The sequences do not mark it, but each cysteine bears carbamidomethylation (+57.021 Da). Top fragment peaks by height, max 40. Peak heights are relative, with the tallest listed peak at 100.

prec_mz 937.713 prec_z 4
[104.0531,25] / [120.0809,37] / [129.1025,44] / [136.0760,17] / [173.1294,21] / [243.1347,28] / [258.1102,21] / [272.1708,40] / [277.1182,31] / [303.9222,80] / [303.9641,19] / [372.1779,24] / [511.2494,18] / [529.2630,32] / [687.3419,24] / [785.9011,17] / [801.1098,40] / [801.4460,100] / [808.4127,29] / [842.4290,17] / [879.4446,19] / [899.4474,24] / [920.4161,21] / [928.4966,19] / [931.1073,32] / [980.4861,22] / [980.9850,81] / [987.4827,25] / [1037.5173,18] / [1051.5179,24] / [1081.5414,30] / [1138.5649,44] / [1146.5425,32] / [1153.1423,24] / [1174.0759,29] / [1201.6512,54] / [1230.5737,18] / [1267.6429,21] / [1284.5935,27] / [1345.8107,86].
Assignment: LEEVCLKDPMSVADSLYNLQLVQDFCASHLPR [probable, 90%]
Modifications: only the fixed ones | Monoisotopic mass: 3746.8106 Da | Share of listed intensity explained: 36% | Backbone bonds with an ion: 12 of 31 | Order not shown by the fragments: L1-E2, V4-D8, P9-V12, D14-S15, Q20-V22, Q23-L30, P31-R32
Ions assigned:
imm. M 104.0531
imm. F 120.0809
imm. Y 136.0760
b_2 243.1347
y_2 272.1708
b_3 372.1779
y_13^2 785.9011
y_14^2 842.4290
y_15^2 899.4474
y_16^2 980.9850
b_8 987.4827
y_17^2 1037.5173
y_19^2 1138.5649
y_20^2 1174.0759
y_10 1230.5737
b_11-H2O 1284.5935

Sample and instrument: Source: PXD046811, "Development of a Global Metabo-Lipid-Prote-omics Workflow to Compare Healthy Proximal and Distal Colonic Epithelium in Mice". The origin of the sample is Mus musculus. Recorded for this sample: genotype: wild type; health: healthy. Digestion of the proteins employed trypsin. Which instrument and fragmentation? Q Exactive HF-X and HCD.